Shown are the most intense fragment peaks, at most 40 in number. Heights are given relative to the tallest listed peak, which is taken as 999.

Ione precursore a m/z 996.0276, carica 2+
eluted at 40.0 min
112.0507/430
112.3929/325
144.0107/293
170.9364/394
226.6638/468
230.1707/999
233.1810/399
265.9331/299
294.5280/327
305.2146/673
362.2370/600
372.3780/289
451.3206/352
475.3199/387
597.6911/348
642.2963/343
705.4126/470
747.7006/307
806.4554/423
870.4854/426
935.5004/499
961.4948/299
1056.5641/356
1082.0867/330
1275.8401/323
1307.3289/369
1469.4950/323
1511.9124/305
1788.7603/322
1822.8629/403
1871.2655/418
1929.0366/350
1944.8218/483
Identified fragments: 451.3206 = y1; 870.4854 = y6; 1056.5641 = y7; 362.2370 = b1; 475.3199 = b2; 705.4126 = b4; 806.4554 = b5; 935.5004 = b6; 305.2146 = intact tag
Peptide: [TMTpro]-GITETEWTSGSSK[TMTpro] [0.99]
Molecular formula: C74[13C]14H141N17[15N]4O30 | Monoisotopic mass: 1990.0504 Da | Precursor error: -4.9 ppm | Share of listed intensity explained: 31% | Bond coverage: 7 of 12 | Source protein: Lamina-associated polypeptide 2, isoforms beta/gamma (TMPO, P42167) | Position in protein: 227-239 | Peptide ends: one end was not made by the enzyme

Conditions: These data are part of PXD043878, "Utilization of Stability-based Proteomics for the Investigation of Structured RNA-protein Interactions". organism=Homo sapiens. The peptides come from proteins digested with trypsin. The peptide ions were fragmented by HCD; the mass spectrometer was Orbitrap Exploris 480.